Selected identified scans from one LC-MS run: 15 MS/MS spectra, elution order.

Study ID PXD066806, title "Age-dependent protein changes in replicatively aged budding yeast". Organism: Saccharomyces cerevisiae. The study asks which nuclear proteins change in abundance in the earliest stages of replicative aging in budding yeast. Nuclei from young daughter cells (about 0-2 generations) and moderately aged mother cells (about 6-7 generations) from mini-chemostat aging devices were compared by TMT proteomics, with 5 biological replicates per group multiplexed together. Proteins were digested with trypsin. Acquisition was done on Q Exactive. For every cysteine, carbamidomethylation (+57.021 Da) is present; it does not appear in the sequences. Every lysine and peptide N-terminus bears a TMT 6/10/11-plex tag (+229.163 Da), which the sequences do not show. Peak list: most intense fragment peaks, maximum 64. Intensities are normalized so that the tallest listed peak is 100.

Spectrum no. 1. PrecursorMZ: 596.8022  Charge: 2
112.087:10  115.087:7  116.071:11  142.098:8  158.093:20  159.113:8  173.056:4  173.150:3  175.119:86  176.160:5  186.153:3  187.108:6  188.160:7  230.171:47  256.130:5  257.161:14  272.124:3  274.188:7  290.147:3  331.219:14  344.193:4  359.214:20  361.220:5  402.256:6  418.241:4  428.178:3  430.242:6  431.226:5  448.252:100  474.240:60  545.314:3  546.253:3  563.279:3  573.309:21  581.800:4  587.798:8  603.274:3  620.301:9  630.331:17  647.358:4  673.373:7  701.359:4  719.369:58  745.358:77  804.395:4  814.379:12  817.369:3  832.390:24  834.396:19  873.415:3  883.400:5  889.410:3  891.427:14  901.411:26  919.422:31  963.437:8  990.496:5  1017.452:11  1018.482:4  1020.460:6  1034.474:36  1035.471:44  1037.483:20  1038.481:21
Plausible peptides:
1. EDVGDSSVR [very high]
Elemental formula: C45[13C]4H82N13[15N]O20
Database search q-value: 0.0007
Explained peaks: 112.087 = imm R-NH3; 158.093 = y1-NH3; 159.113 = internal SV-CO; 173.056 = internal GD; 175.119 = y1; 187.108 = internal SV; 230.171 = cleaved tag; 257.161 = y2-NH3; 272.124 = internal DVG; 274.188 = y2; 331.219 = a1; 344.193 = y3-NH3; 359.214 = b1; 361.220 = y3; 430.242 = y4-H2O; 431.226 = y4-NH3; 448.252 = y4; 474.240 = b2; 545.314 = a3; 546.253 = y5-NH3; 563.279 = y5; 573.309 = b3; 587.798 = prec-H2O 2+; 603.274 = y6-NH3; 620.301 = y6; 630.331 = b4; 701.359 = y7-H2O; 719.369 = y7; 745.358 = b5; 804.395 = a6; 814.379 = b6-H2O; 817.369 = y8-NH3; 832.390 = b6; 834.396 = y8; 891.427 = a7; 901.411 = b7-H2O; 919.422 = b7; 990.496 = a8; 1018.482 = b8

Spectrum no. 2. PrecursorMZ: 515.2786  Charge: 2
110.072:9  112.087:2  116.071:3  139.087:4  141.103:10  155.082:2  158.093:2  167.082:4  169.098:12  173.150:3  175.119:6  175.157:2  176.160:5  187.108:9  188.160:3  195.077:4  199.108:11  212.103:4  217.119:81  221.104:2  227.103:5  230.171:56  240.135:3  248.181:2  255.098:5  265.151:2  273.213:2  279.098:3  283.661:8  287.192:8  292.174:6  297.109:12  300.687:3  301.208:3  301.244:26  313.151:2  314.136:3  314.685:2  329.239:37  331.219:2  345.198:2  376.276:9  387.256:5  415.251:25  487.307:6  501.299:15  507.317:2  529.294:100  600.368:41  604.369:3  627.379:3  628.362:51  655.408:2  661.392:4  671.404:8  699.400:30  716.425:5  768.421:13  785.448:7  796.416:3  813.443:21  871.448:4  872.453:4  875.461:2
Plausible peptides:
1. GQNVANPT [very high]
Elemental formula: C40[13C]4H73N12[15N]O15
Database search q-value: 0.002
Explained peaks: 199.108 = y2-H2O; 212.103 = internal NP; 217.119 = y2; 230.171 = cleaved tag; 287.192 = b1; 313.151 = y3-H2O; 314.136 = y3-NH3; 387.256 = a2; 415.251 = b2; 501.299 = a3; 529.294 = b3; 600.368 = a4; 628.362 = b4; 671.404 = a5; 699.400 = b5; 785.448 = a6; 796.416 = b6-NH3; 813.443 = b6

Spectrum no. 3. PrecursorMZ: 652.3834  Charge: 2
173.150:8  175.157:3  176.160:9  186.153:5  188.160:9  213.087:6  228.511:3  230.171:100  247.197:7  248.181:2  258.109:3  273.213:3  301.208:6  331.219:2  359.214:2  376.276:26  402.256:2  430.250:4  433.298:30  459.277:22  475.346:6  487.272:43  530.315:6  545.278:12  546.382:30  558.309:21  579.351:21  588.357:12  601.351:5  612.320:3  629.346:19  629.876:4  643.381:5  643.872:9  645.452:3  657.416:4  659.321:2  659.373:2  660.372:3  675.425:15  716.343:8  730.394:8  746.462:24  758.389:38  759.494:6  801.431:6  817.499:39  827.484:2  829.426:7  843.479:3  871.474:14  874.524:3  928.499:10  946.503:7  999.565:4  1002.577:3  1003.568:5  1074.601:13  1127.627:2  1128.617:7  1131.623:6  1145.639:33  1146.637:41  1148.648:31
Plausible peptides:
1. AEDNGIVK [high]
Elemental formula: C51[13C]8H100N12[15N]2O18
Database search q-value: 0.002
Explained peaks: 230.171 = cleaved tag; 273.213 = a1; 301.208 = b1; 376.276 = y1; 402.256 = a2; 430.250 = b2; 475.346 = y2; 545.278 = b3; 643.381 = prec-H2O 2+; 643.872 = prec-NH3 2+; 645.452 = y4; 659.321 = b4; 716.343 = b5; 759.494 = y5; 801.431 = a6; 829.426 = b6; 874.524 = y6; 928.499 = b7; 1003.568 = y7

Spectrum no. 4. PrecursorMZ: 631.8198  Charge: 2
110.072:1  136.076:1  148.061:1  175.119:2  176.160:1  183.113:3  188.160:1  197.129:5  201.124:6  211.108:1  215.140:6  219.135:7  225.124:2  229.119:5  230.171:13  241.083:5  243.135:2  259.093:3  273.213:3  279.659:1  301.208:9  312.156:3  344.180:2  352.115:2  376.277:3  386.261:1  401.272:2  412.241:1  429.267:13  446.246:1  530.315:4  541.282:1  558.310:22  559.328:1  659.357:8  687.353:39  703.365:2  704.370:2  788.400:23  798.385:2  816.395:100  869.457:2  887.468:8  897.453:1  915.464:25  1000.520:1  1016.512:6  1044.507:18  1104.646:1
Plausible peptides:
1. AQEEEVELS [very high]
Elemental formula: C50[13C]4H88N11[15N]O22
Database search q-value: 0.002
Explained peaks: 201.124 = y2-H2O; 211.108 = internal EV-H2O; 215.140 = internal EL-CO; 219.135 = y2; 225.124 = internal EL-H2O; 229.119 = internal EV; 230.171 = cleaved tag; 241.083 = internal EE-H2O; 243.135 = internal EL; 259.093 = internal EE; 273.213 = a1; 301.208 = b1; 401.272 = a2; 412.241 = b2-NH3; 429.267 = b2; 530.315 = a3; 541.282 = b3-NH3; 558.310 = b3; 659.357 = a4; 687.353 = b4; 788.400 = a5; 798.385 = b5-H2O; 816.395 = b5; 887.468 = a6; 897.453 = b6-H2O; 915.464 = b6; 1016.512 = a7; 1044.507 = b7

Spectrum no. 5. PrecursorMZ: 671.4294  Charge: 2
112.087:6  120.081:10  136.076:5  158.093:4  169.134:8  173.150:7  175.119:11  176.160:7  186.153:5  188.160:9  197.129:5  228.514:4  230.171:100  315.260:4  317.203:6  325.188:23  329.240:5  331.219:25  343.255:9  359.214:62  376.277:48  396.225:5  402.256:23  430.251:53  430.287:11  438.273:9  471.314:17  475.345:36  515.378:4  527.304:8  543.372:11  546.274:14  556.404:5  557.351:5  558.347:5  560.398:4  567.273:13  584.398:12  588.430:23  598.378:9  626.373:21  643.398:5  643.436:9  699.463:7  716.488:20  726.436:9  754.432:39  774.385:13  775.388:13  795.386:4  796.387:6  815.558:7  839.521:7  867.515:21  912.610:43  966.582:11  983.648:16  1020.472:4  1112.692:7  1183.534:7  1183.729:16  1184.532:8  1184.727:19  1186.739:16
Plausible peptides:
1. EAPVQIVK [very high]
Elemental formula: C56[13C]8H110N12[15N]2O16
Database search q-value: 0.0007
Explained peaks: 169.134 = internal PV-CO; 197.129 = internal PV; 230.171 = cleaved tag; 325.188 = internal PVQ; 331.219 = a1; 359.214 = b1; 376.277 = y1; 396.225 = internal APVQ; 402.256 = a2; 430.251 = b2; 438.273 = internal PVQI; 475.345 = y2; 527.304 = b3; 588.430 = y3; 598.378 = a4; 626.373 = b4; 699.463 = y4-NH3; 716.488 = y4; 726.436 = a5; 754.432 = b5; 815.558 = y5; 839.521 = a6; 867.515 = b6; 912.610 = y6; 966.582 = b7; 983.648 = y7

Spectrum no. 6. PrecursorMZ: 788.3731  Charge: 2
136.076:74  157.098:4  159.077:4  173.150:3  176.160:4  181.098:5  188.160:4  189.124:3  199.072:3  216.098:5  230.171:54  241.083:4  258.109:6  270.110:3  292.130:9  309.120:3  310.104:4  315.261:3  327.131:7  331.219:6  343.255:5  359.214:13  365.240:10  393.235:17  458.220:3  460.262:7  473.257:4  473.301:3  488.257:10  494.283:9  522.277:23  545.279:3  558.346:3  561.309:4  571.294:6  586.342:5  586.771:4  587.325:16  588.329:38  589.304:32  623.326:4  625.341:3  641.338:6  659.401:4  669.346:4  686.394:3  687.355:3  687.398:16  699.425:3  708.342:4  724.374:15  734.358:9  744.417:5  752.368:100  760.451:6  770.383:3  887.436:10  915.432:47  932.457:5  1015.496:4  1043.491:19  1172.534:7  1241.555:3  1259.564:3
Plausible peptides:
1. EETYYQESAGVA [very high]
Elemental formula: C66[13C]4H103N14[15N]O26
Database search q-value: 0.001
Explained peaks: 136.076 = imm Y; 157.098 = internal GV; 159.077 = internal SA; 189.124 = y2; 216.098 = internal SAG; 230.171 = cleaved tag; 258.109 = internal QE; 292.130 = internal YQ; 331.219 = a1; 359.214 = b1; 460.262 = a2; 488.257 = b2; 561.309 = a3; 571.294 = b3-H2O; 589.304 = b3; 724.374 = a4; 734.358 = b4-H2O; 752.368 = b4; 887.436 = a5; 915.432 = b5; 1015.496 = a6; 1043.491 = b6; 1172.534 = b7; 1241.555 = b8-H2O; 1259.564 = b8

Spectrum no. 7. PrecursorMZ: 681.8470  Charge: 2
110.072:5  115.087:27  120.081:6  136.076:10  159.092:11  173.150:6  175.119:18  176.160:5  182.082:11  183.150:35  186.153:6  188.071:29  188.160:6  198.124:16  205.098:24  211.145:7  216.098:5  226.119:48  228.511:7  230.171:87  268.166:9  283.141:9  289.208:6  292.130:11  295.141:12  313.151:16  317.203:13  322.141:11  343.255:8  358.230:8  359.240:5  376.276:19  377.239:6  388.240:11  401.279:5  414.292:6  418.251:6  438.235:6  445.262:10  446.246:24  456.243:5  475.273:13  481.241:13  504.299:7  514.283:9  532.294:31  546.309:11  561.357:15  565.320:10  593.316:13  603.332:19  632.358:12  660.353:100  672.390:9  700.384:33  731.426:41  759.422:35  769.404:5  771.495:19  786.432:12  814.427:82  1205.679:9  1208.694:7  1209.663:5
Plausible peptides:
1. SASAGGVPQSSW [very high]
Elemental formula: C56[13C]4H92N15[15N]O20
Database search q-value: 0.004
Explained peaks: 159.092 = imm W; 205.098 = y1; 216.098 = internal SAG; 230.171 = cleaved tag; 289.208 = a1; 292.130 = y2; 295.141 = internal PQS-H2O; 313.151 = internal PQS; 317.203 = b1; 388.240 = b2; 475.273 = b3; 546.309 = b4; 603.332 = b5; 632.358 = a6; 660.353 = b6; 731.426 = a7; 759.422 = b7

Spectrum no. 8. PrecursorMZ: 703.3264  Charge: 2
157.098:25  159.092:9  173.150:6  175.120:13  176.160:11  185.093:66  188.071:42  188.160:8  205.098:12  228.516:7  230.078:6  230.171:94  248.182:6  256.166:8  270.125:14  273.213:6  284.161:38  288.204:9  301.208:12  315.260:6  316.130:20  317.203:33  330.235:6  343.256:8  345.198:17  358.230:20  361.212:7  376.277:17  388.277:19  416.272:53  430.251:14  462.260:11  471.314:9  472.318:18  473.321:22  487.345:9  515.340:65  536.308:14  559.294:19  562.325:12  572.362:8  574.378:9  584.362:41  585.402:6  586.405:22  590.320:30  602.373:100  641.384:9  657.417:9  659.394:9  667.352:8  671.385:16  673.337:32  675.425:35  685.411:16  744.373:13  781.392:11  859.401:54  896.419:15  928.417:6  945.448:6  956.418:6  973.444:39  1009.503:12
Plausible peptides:
1. AEENADNVEW [very high]
Elemental formula: C57[13C]4H89N14[15N]O23
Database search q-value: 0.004
Explained peaks: 159.092 = imm W; 205.098 = y1; 230.171 = cleaved tag; 273.213 = a1; 301.208 = b1; 316.130 = y2-H2O; 430.251 = b2; 559.294 = b3; 673.337 = b4; 744.373 = b5; 859.401 = b6; 945.448 = a7; 956.418 = b7-NH3; 973.444 = b7

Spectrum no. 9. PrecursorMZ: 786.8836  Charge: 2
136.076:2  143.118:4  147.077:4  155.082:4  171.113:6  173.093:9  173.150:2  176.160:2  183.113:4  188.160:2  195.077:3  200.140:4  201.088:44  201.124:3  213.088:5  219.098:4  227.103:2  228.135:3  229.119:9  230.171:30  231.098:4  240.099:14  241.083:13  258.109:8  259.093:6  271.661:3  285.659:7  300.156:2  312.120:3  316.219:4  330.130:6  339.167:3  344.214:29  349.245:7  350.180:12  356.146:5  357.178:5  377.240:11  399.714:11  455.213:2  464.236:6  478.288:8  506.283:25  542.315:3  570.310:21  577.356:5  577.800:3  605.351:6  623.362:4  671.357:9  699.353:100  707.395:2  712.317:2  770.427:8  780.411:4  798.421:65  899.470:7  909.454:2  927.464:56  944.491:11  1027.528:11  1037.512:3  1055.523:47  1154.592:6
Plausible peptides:
1. NPEEVEQVAEEA [very high]
Elemental formula: C63[13C]4H106N15[15N]O27
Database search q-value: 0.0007
Explained peaks: 143.118 = internal VA-CO; 171.113 = internal VA; 200.140 = internal QV-CO; 201.088 = y2-H2O; 201.124 = internal EV-CO; 219.098 = y2; 227.103 = internal PE; 228.135 = internal QV; 229.119 = internal EV; 230.171 = cleaved tag; 231.098 = internal EE-CO; 240.099 = internal EQ-H2O; 241.083 = internal EE-H2O; 258.109 = internal EQ; 259.093 = internal EE; 300.156 = internal VAE; 316.219 = a1; 330.130 = y3-H2O; 339.167 = internal VEQ-H2O; 344.214 = b1; 356.146 = internal PEE; 357.178 = internal VEQ; 455.213 = internal PEEV; 542.315 = a3; 570.310 = b3; 671.357 = a4; 699.353 = b4; 712.317 = internal PEEVEQ; 770.427 = a5; 780.411 = b5-H2O; 798.421 = b5; 899.470 = a6; 909.454 = b6-H2O; 927.464 = b6; 1027.528 = a7; 1037.512 = b7-H2O; 1055.523 = b7; 1154.592 = b8

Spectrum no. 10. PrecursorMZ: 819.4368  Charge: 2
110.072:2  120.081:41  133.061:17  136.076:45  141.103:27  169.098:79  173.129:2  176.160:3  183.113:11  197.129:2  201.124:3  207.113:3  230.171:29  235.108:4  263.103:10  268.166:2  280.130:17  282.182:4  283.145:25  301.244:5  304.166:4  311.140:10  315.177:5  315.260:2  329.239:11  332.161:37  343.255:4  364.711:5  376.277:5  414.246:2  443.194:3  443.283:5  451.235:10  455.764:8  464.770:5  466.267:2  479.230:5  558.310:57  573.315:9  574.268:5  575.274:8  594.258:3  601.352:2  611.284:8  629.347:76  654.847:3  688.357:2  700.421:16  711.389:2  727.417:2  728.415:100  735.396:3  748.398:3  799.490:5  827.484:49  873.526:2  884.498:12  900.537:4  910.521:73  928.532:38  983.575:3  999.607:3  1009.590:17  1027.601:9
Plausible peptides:
1. VNDAVVTVPAYFN [very high]
Elemental formula: C73[13C]4H117N16[15N]O22
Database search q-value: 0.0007
Explained peaks: 120.081 = imm F; 133.061 = y1; 136.076 = imm Y; 141.103 = internal PA-CO; 169.098 = internal PA; 173.129 = internal VT-CO; 183.113 = internal VT-H2O; 197.129 = internal VP; 201.124 = internal VT; 207.113 = internal AY-CO; 230.171 = cleaved tag; 235.108 = internal AY; 263.103 = y2-NH3; 268.166 = internal VPA; 280.130 = y2; 283.145 = internal YF-CO; 301.244 = a1; 311.140 = internal YF; 329.239 = b1; 332.161 = internal PAY; 443.194 = y3; 443.283 = b2; 479.230 = internal PAYF; 558.310 = b3; 594.258 = y5-NH3; 601.352 = a4; 611.284 = y5; 629.347 = b4; 700.421 = a5; 711.389 = b5-NH3; 728.415 = b5; 799.490 = a6; 827.484 = b6; 900.537 = a7; 910.521 = b7-H2O; 928.532 = b7; 999.607 = a8; 1009.590 = b8-H2O; 1027.601 = b8

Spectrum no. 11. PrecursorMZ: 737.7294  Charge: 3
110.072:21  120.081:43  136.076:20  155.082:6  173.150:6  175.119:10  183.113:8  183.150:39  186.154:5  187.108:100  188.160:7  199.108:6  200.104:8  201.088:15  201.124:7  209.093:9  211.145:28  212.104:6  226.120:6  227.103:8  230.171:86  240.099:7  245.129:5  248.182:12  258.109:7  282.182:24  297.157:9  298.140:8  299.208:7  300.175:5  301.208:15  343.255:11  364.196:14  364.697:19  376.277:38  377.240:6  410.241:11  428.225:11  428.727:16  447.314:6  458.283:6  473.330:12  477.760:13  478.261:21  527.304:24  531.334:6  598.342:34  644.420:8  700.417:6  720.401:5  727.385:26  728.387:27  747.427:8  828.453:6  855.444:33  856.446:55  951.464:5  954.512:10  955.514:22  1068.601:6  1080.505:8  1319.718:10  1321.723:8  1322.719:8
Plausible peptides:
1. APEAEQVLSAAATFPIAQPA [high]
Elemental formula: C97[13C]4H160N23[15N]O31
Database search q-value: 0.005
Explained peaks: 120.081 = imm F; 187.108 = y2; 230.171 = cleaved tag; 282.182 = internal PIA; 297.157 = y3-H2O; 298.140 = y3-NH3; 301.208 = b1; 410.241 = internal PIAQ; 527.304 = b3; 598.342 = b4; 727.385 = b5; 855.444 = b6; 954.512 = b7

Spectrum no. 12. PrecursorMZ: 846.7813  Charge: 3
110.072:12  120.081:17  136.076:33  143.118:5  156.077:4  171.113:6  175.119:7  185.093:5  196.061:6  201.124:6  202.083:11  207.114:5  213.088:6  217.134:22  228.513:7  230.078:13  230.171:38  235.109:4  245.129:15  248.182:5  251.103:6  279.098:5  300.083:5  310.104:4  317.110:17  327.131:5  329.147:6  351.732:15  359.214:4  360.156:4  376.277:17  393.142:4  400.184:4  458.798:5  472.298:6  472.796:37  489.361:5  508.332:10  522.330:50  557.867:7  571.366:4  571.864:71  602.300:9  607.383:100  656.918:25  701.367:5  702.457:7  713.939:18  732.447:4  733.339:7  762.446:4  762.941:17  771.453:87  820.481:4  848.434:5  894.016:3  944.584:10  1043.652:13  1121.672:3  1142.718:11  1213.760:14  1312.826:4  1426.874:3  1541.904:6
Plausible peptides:
1. KDIEVVAVNDPFISNDYAA [high]
Elemental formula: C109[13C]8H182N24[15N]2O36
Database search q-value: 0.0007
Explained peaks: 120.081 = imm F; 136.076 = imm Y; 143.118 = internal VA-CO; 171.113 = internal VA; 185.093 = internal DP-CO; 201.124 = internal IS; 202.083 = internal SN; 207.114 = internal YA-CO; 213.088 = internal DP; 217.134 = internal PF-CO; 230.078 = internal ND; 230.171 = cleaved tag; 235.109 = internal YA; 245.129 = internal PF; 251.103 = internal DY-CO; 279.098 = internal DY; 317.110 = internal SND; 327.131 = internal NDP; 329.147 = internal VND; 351.732 = b2 2+; 360.156 = internal DPF; 393.142 = internal NDY; 400.184 = internal AVND; 472.796 = b4 2+; 522.330 = b5 2+; 571.864 = b6 2+; 607.383 = b7 2+; 656.918 = b8 2+; 702.457 = b2; 713.939 = b9 2+; 762.446 = b10-H2O 2+; 762.941 = b10-NH3 2+; 771.453 = b10 2+; 944.584 = b4; 1043.652 = b5; 1142.718 = b6; 1213.760 = b7; 1312.826 = b8; 1426.874 = b9; 1541.904 = b10

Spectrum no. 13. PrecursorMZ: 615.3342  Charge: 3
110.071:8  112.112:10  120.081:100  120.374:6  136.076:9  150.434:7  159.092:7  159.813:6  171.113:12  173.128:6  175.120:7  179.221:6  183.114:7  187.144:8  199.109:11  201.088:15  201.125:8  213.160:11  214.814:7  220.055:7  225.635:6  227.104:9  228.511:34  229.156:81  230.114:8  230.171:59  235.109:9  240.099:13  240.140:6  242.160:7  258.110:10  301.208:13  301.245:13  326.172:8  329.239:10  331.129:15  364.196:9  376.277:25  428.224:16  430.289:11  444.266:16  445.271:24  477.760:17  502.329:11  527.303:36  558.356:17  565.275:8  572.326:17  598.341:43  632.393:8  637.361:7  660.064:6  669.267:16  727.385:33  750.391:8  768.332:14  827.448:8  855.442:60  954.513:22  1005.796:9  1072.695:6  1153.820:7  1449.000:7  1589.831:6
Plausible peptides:
1. APEAEQVLSAAATFPI [high]
Elemental formula: C81[13C]4H135N18[15N]O26
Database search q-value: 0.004
Explained peaks: 120.081 = imm F; 229.156 = y2; 230.114 = internal SAA; 230.171 = cleaved tag; 301.208 = b1; 527.303 = b3; 598.341 = b4; 727.385 = b5; 827.448 = a6; 855.442 = b6; 954.513 = b7

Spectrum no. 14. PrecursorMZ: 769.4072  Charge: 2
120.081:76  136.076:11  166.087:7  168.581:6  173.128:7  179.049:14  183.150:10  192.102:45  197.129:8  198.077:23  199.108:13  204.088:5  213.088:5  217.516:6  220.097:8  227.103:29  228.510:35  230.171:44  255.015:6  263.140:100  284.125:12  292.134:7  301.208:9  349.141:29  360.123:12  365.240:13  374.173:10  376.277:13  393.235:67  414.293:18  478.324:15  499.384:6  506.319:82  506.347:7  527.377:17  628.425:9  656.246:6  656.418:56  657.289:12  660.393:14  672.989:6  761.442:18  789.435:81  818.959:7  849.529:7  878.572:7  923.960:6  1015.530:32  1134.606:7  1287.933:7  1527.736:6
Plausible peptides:
1. YIPGEPEFLPF [very high]
Elemental formula: C74[13C]4H109N12[15N]O19
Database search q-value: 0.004
Explained peaks: 120.081 = imm F; 136.076 = imm Y; 166.087 = y1; 199.108 = internal EP-CO; 227.103 = internal EP; 230.171 = cleaved tag; 263.140 = y2; 284.125 = internal PGE; 365.240 = a1; 374.173 = internal PEF; 393.235 = b1; 478.324 = a2; 506.319 = b2; 657.289 = internal PGEPEF; 660.393 = b4; 761.442 = a5; 789.435 = b5; 1015.530 = b7

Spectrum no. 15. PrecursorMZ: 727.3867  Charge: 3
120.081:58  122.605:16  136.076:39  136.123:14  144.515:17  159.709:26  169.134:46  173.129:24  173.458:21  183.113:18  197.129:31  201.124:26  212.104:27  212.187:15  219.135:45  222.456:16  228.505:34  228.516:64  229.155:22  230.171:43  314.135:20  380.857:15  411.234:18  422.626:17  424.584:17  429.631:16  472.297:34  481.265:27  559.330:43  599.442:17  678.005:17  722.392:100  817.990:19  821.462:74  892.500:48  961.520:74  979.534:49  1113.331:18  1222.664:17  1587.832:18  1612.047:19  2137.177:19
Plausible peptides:
1. LESYVASIEQTVTDPVLS [high]
Elemental formula: C94[13C]4H159N20[15N]O34
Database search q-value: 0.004
Explained peaks: 136.076 = imm Y; 169.134 = internal PV-CO; 197.129 = internal PV; 201.124 = y2-H2O; 219.135 = y2; 230.171 = cleaved tag; 314.135 = internal TDP; 472.297 = b2; 559.330 = b3; 722.392 = b4; 821.462 = b5; 892.500 = b6; 961.520 = b7-H2O; 979.534 = b7